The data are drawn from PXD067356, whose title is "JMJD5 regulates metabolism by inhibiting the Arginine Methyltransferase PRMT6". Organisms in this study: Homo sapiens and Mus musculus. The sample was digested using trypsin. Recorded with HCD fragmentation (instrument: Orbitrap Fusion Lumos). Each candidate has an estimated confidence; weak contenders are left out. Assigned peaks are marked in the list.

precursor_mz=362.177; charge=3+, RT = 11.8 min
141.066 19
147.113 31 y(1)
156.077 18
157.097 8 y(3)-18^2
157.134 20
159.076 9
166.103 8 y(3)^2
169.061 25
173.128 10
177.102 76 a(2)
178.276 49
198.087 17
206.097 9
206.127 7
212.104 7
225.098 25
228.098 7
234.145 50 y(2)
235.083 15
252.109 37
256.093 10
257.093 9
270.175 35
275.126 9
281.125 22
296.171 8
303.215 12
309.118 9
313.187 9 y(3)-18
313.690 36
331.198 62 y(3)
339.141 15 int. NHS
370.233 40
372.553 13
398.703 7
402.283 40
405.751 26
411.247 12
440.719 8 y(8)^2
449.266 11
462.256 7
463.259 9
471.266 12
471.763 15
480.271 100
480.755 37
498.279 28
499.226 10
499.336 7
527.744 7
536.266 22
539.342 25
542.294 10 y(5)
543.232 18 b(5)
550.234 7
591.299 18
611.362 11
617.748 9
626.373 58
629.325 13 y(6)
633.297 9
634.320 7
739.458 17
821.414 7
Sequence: GFNHSPNPSK, probability 0.99
Chemical formula: C47H69N15O15 | Explained intensity: 24% | Protein match: Zinc finger protein 195 (ZNF195, O14628) | Protein positions: 390-399 | Measured neutral mass: 1083.509 Da | Order not shown by the fragments: G1-F2, N3-H4, P6-N7
Probably mixed in: EGSALSHVRK (3+), giving y(2) 303.215, y(3) 402.283, y(4) 539.342, y(5) 626.373, y(6) 739.458